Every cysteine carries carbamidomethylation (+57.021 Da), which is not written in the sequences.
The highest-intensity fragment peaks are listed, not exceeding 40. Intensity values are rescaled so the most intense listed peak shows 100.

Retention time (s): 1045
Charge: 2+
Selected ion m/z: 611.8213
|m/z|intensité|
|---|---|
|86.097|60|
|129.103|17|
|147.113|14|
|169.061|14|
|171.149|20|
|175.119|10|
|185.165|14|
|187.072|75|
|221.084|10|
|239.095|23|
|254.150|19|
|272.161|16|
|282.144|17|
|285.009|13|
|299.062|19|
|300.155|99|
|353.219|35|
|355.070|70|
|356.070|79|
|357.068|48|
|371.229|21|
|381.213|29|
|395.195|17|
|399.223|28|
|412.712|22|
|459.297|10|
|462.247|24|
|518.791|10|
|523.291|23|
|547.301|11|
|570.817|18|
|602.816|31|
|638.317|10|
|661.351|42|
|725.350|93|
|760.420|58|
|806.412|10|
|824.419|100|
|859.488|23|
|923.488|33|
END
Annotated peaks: immonium L/I (86.097), y1-18 (129.103), y1 (147.113), b2-18 (169.061), b2 (187.072), a3 (272.161), b3-18 (282.144), b3 (300.155), a4 (371.229), b4-18 (381.213), y3 (395.195), b4 (399.223), y7^2 (412.712), y8^2 (462.247), y9^2 (518.791), y4 (523.291), y10^2 (547.301), parent-18^2 (602.816), y5 (638.317), y6-64 (661.351), y6 (725.350), y7-64 (760.420), y7-18 (806.412), y7 (824.419), y8-64 (859.488), y8 (923.488)
Leading candidate: EGLVVSDKM(ox)TK
Reliability: very high, 99%
Runners-up: none
Chemical formula: C51H91N13O19S
Precursor mass error: +0.5 ppm
Share of listed intensity explained: 70%
Bond coverage: 9 of 10
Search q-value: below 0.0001
Protein: Small ribosomal subunit protein uS17 (rpsQ, Q0RRR2)
Location: 31-41
Measured neutral mass: 1221.628 Da

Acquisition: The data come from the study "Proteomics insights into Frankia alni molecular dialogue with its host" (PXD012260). The sample was obtained from Frankia alni ACN14a. Sample conditions: strain: ACN14a. Digestion of the proteins employed trypsin. Recorded on Q Exactive.